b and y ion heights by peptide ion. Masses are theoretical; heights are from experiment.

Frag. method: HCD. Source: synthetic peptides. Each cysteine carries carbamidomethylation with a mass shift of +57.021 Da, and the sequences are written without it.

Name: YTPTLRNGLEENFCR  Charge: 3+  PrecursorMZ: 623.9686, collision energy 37
175.119 | 120 <y1>
265.118 | 80 <b2>
335.150 | 60 <y2>
482.218 | 70 <y3>
596.261 | 150 <y4>
647.802 | 20 <y10^2+>
704.344 | 150 <y11^2+>
725.304 | 140 <y5>
754.867 | 320 <y12^2+>
803.394 | 1000 <y13^2+>
853.918 | 40 <y14^2+>
854.346 | 90 <y6>
967.430 | 20 <y7>
1024.452 | 50 <y8>
1138.495 | 110 <y9>

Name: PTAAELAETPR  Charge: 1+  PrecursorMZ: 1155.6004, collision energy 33
175.119 | 550 <y1>
270.145 | 430 <b3>
272.172 | 820 <y2>
341.182 | 550 <b4>
373.219 | 1000 <y3>
470.225 | 990 <b5>
573.299 | 360 <y5>
583.309 | 990 <b6>
654.346 | 430 <b7>
686.383 | 890 <y6>
783.388 | 480 <b8>
1058.548 | 190 <y10>

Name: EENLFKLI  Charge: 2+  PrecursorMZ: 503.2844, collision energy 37
132.102 | 640 <y1>
259.092 | 770 <b2>
373.135 | 1000 <b3>
373.281 | 640 <y3>
374.242 | 100 <y6^2+>
437.737 | 270 <b7^2+>
486.219 | 270 <b4>
520.349 | 420 <y4>
633.288 | 230 <b5>
747.476 | 60 <y6>
761.383 | 100 <b6>
874.467 | 280 <b7>

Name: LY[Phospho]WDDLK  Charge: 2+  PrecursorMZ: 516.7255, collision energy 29
147.113 | 330 <y1>
260.197 | 840 <y2>
357.121 | 1000 <b2>
375.224 | 150 <y3>
490.251 | 160 <y4>
543.200 | 130 <b3>
658.227 | 100 <b4>
676.330 | 890 <y5>
773.254 | 350 <b5>
886.338 | 20 <b6>
919.360 | 880 <y6>

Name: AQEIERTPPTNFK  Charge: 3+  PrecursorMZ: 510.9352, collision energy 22
200.103 | 200 <b2>
329.146 | 40 <b3>
352.192 | 50 <y6^2+>
364.190 | 20 <b6^2+>
414.714 | 40 <b7^2+>
463.241 | 10 <b8^2+>
480.767 | 20 <y8^2+>
545.288 | 60 <y9^2+>
601.830 | 170 <y10^2+>
606.325 | 50 <y5>
666.351 | 1000 <y11^2+>
703.377 | 60 <y6>
730.381 | 40 <y12^2+>
828.421 | 20 <b7>

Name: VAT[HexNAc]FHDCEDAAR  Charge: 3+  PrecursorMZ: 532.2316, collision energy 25
171.113 | 310 <b2>
175.119 | 160 <y1>
246.156 | 30 <y2>
317.193 | 600 <y3>
432.220 | 180 <y4>
487.193 | 1000 <y8^2+>
560.727 | 740 <y9^2+>
721.293 | 360 <y6>
836.320 | 780 <y7>
973.379 | 720 <y8>
1120.448 | 190 <y9>

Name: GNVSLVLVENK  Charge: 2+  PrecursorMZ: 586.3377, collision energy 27
147.113 | 30 <y1>
172.072 | 790 <b2>
261.156 | 170 <y2>
271.140 | 250 <b3>
358.172 | 110 <b4>
390.198 | 220 <y3>
471.256 | 90 <b5>
489.267 | 310 <y4>
500.806 | 20 <y9^2+>
570.325 | 70 <b6>
602.351 | 510 <y5>
683.409 | 50 <b7>
701.419 | 670 <y6>
782.477 | 20 <b8>
814.503 | 410 <y7>
901.535 | 1000 <y8>
911.520 | 10 <b9>
1000.604 | 150 <y9>

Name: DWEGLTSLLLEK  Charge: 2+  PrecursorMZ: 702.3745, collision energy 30
147.113 | 130 <y1>
276.155 | 120 <y2>
302.114 | 1000 <b2>
389.239 | 200 <y3>
431.156 | 180 <b3>
488.178 | 200 <b4>
502.324 | 200 <y4>
601.262 | 50 <b5>
615.408 | 80 <y5>
702.440 | 320 <y6>
803.487 | 640 <y7>
916.571 | 140 <y8>
973.593 | 910 <y9>
1102.635 | 760 <y10>

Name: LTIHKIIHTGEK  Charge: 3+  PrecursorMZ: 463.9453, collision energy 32
147.113 | 310 <y1>
215.139 | 260 <b2>
276.155 | 20 <y2>
286.145 | 80 <y5^2+>
333.177 | 120 <y3>
434.225 | 330 <y4>
463.277 | 140 <y8^2+>
465.282 | 60 <b4>
531.806 | 1000 <y9^2+>
557.840 | 20 <b10^2+>
571.283 | 310 <y5>
588.348 | 170 <y10^2+>
593.377 | 130 <b5>
622.362 | 30 <b11^2+>
638.872 | 370 <y11^2+>
684.367 | 250 <y6>
706.461 | 100 <b6>
797.452 | 410 <y7>
925.547 | 390 <y8>
1062.605 | 30 <y9>

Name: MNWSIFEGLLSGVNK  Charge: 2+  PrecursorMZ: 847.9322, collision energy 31
147.113 | 80 <y1>
246.091 | 810 <b2>
261.156 | 370 <y2>
360.224 | 60 <y3>
417.246 | 280 <y4>
432.170 | 230 <b3>
504.278 | 540 <y5>
519.202 | 170 <b4>
617.362 | 270 <y6>
632.286 | 50 <b5>
730.446 | 110 <y7>
787.467 | 530 <y8>
916.510 | 410 <y9>
1063.578 | 1000 <y10>
1176.662 | 260 <y11>
1263.694 | 370 <y12>
1449.774 | 90 <y13>

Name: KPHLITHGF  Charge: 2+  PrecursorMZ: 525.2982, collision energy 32
166.086 | 941 <y1>
223.108 | 250 <y2>
226.155 | 845 <b2>
360.167 | 357 <y3>
363.214 | 155 <b3>
412.724 | 1000 <y7^2+>
414.248 | 179 <b7^2+>
442.759 | 369 <b8^2+>
461.251 | 452 <y8^2+>
574.298 | 202 <y5>
687.382 | 393 <y6>
690.430 | 191 <b6>
824.441 | 643 <y7>
921.494 | 322 <y8>

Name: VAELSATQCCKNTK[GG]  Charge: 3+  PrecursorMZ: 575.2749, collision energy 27
131.081 | 20 <y1^2+>
171.113 | 940 <b2>
261.156 | 380 <y1>
300.155 | 560 <b3>
362.203 | 210 <y2>
413.239 | 80 <b4>
462.705 | 50 <y6^2+>
476.246 | 80 <y3>
500.271 | 30 <b5>
526.734 | 100 <y7^2+>
571.309 | 30 <b6>
577.258 | 280 <y8^2+>
604.341 | 90 <y4>
612.777 | 210 <y9^2+>
656.293 | 990 <y10^2+>
712.835 | 710 <y11^2+>
732.334 | 30 <b13^2+>
764.372 | 220 <y5>
777.356 | 1000 <y12^2+>
812.875 | 860 <y13^2+>
924.403 | 370 <y6>
1052.461 | 150 <y7>
1153.509 | 170 <y8>
1224.546 | 60 <y9>
1311.578 | 60 <y10>

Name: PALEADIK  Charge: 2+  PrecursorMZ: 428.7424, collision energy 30
147.113 | 670 <y1>
169.097 | 710 <b2>
260.197 | 870 <y2>
282.181 | 250 <b3>
375.224 | 110 <y3>
380.216 | 100 <y7^2+>
411.224 | 150 <b4>
446.261 | 240 <y4>
482.261 | 40 <b5>
575.304 | 590 <y5>
597.288 | 420 <b6>
688.388 | 630 <y6>
710.372 | 20 <b7>
759.425 | 1000 <y7>

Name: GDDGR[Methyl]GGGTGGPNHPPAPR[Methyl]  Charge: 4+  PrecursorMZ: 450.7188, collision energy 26
173.056 | 130 <b2>
227.642 | 10 <y4^2+>
276.169 | 220 <y5^2+>
286.187 | 10 <y2>
288.083 | 20 <b3>
300.500 | 60 <y8^3+>
319.507 | 20 <y9^3+>
338.514 | 10 <y10^3+>
344.698 | 30 <y6^2+>
372.197 | 20 <y11^3+>
394.170 | 20 <b9^2+>
401.720 | 10 <y7^2+>
450.246 | 150 <y8^2+>
454.277 | 100 <y4>
478.757 | 100 <y9^2+>
485.924 | 10 <y15^3+>
504.931 | 250 <y16^3+>
507.267 | 330 <y10^2+>
543.273 | 1000 <y17^3+>
551.330 | 320 <y5>
557.791 | 40 <y11^2+>
581.615 | 50 <y18^3+>
586.302 | 30 <y12^2+>
629.264 | 30 <b7>
686.285 | 30 <b8>
688.389 | 10 <y6>
787.333 | 10 <b9>